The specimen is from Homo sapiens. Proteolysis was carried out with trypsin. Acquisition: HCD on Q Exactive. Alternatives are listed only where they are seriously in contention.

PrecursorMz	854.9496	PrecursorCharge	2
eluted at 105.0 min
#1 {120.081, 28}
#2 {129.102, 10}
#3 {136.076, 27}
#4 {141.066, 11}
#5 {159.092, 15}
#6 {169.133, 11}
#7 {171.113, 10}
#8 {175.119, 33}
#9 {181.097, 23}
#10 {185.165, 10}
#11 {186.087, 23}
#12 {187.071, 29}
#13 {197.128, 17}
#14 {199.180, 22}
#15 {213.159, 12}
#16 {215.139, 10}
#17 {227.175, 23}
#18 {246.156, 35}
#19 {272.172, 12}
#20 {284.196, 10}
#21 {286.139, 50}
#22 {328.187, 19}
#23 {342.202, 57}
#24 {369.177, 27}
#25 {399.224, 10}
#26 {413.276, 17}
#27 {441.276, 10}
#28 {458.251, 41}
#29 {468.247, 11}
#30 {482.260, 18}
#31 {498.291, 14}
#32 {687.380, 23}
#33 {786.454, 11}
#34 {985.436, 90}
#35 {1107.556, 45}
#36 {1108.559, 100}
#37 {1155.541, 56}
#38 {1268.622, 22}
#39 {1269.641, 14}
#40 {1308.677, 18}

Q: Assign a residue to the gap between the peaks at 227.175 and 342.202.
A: The distance between the peaks is 115.027, which fits the residue mass of aspartate (D), 115.027.

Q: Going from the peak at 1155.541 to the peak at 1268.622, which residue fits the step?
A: The observed gap, 113.081, agrees with the residue mass of leucine or isoleucine (L/I), 113.084.

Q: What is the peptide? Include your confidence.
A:
  ILDVIGLPGEEDWPR 0.99

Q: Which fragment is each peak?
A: 159.09 [immonium W], 175.12 [y1], 199.18 [a2], 227.18 [b2], 272.17 [y2], 284.20 [int. IGL], 328.19 [int. LDV], 342.20 [b3], 458.25 [y3], 985.44 [y8], 1155.54 [y10], 1268.62 [y11]

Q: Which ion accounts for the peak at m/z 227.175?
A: The peak at m/z 227.175 is assigned to b2, which represents the first 2 residues (IL), charge 1+.